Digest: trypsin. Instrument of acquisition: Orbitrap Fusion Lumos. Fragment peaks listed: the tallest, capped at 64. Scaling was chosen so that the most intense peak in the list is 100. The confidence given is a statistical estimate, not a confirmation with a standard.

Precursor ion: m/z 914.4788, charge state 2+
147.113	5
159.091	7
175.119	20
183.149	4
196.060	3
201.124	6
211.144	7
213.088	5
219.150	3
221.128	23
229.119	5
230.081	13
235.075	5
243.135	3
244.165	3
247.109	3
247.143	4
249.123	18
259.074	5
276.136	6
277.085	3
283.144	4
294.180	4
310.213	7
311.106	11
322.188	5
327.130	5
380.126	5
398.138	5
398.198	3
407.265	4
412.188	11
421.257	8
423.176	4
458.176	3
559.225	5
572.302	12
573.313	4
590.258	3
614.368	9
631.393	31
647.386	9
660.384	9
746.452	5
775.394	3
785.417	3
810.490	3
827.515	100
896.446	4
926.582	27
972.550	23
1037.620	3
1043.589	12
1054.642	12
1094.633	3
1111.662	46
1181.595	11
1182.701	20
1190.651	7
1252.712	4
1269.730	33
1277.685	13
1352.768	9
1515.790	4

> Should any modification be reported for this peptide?
Yes. Modification(s): oxidation on M4.

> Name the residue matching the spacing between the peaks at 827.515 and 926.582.
Observed 99.067, residue mass 99.068, matched to valine (V).

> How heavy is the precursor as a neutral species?
1826.943 Da; that is (m/z − 1.00728) times 2.

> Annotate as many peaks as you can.
175.12: y1+ +R
322.19: y2+ +F
421.26: y3+ +V
631.39: y5+ +PI
827.52: y7+ +PV
926.58: y8+ +V
1054.64: y9+ +Q
1111.66: y10+ +G
1182.70: y11+ +A
1269.73: y12+ +S
249.12: b2+ +TF
412.19: b3+ +Y
559.23: b4+ +M[Oxidation]
614.37: y5-NH3+
810.49: y7-NH3+
1037.62: y9-NH3+
1094.63: y10-NH3+
1252.71: y12-NH3+
1352.77: y13-CH4SO+
221.13: a2+
183.15: int PI-CO
211.14: int PI
219.15: int VF-CO
235.08: int M[Oxidation]S
247.14: int VF
294.18: int PVP
310.21: int VPI
311.11: int YM[Oxidation]
380.13: int YM[Oxidation]S-H2O
398.14: int YM[Oxidation]S
407.27: int PVPI
458.18: int FYM[Oxidation]

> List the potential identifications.
1) TFYM[Oxidation]SAGQVPVPIVFR	99%